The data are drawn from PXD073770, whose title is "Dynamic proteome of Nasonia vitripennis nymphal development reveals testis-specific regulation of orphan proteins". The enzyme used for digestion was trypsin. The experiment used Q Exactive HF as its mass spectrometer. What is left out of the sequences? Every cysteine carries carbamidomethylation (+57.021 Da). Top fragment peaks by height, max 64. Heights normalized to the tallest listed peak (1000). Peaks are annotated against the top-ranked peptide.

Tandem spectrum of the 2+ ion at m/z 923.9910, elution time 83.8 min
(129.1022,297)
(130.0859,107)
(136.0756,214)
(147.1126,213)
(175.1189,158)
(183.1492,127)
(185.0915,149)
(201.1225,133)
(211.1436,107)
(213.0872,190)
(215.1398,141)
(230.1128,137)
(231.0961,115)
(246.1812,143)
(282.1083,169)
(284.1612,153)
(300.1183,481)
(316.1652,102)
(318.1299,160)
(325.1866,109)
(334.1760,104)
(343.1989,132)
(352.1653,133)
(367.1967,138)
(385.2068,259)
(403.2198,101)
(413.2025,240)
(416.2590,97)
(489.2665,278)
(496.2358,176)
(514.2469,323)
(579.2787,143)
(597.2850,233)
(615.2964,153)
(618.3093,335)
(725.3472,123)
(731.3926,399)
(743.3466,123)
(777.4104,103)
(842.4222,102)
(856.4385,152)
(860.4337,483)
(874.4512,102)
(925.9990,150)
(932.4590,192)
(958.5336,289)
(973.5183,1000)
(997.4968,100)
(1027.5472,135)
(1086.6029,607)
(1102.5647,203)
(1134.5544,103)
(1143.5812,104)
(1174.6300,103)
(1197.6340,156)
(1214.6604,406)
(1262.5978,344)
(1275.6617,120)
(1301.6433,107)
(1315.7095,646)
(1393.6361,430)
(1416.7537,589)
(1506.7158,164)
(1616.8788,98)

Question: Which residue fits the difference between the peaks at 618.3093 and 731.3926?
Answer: Spacing 113.0833 -> leucine or isoleucine (L/I), residue mass 113.0841.

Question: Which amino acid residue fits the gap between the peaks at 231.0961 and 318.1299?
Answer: That is a gap of 87.0338, so it matches serine (S) (residue mass 87.0320).

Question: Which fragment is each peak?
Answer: y1 = 147.1126; y2 = 246.1812; y4 = 489.2665; y5 = 618.3093; y6 = 731.3926; y7 = 860.4337; y8 = 973.5183; y9 = 1086.6029; y10 = 1214.6604; y11 = 1315.7095; y12 = 1416.7537; y14 = 1616.8788; b2 = 231.0961; b3 = 318.1299; b8 = 874.4512; y1-H2O = 129.1022; y1-NH3 = 130.0859; y7-H2O = 842.4222; y10-NH3 = 1197.6340; b2-H2O = 213.0872; b3-H2O = 300.1183; b4-H2O = 413.2025; b5-H2O = 514.2469; b6-H2O = 615.2964; b8-H2O = 856.4385; int. SL = 201.1225; int. LT = 215.1398; int. TSLT = 403.2198

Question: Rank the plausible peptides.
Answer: ETSLTTQILELENEVK
Estimated probability: 90%
Alternatives: -
Probably mixed in: AGTLLMCGLTNWDIAGR/2 at m/z 924.96, with y1 = 175.1189; b3 = 230.1128; b4 = 343.1989; y4 = 416.2590; y8 = 932.4590; y10 = 1102.5647; y11 = 1262.5978; y12 = 1393.6361; y13 = 1506.7158